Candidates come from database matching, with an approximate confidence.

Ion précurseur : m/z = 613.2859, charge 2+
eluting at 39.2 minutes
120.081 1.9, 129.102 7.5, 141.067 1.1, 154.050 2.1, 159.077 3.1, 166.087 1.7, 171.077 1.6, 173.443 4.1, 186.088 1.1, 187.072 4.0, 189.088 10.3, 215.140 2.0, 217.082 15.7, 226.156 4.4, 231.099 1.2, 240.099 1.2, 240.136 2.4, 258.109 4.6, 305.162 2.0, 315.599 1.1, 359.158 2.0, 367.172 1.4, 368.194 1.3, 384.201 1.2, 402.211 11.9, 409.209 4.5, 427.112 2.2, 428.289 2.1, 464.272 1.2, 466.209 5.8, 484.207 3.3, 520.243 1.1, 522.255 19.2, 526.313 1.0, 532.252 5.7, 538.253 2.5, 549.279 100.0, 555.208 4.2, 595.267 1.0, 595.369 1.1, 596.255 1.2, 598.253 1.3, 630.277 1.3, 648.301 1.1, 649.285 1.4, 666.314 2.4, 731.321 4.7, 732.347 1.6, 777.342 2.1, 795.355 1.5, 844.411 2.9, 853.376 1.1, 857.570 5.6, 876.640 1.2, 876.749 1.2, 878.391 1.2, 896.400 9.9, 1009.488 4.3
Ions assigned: imm F 120.081 | y1+ 166.087 | a2+ 189.088 | b2+ 217.082 | internal-TEQ 359.158 | y3+ 409.209 | y4-H2O+ 520.243 | y4+ 538.253 | y5-H2O+ 648.301 | y5-NH3+ 649.285 | y5+ 666.314 | y6-H2O+ 777.342 | y6+ 795.355 | y7-H2O+ 878.391 | y7+ 896.400 | y8+ 1009.488
Call: SEITEQEKDF
Chance of being right: 99%
Alternative assignments: none in contention
Precursor error: +5.1 ppm | Species: Homo sapiens | Stretches of unproven order: S1-E2, K8-D9

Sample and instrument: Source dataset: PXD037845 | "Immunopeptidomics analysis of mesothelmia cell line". This one is from Homo sapiens. The spectra come from peptides that were not subjected to protease digestion. The data come from Orbitrap Fusion.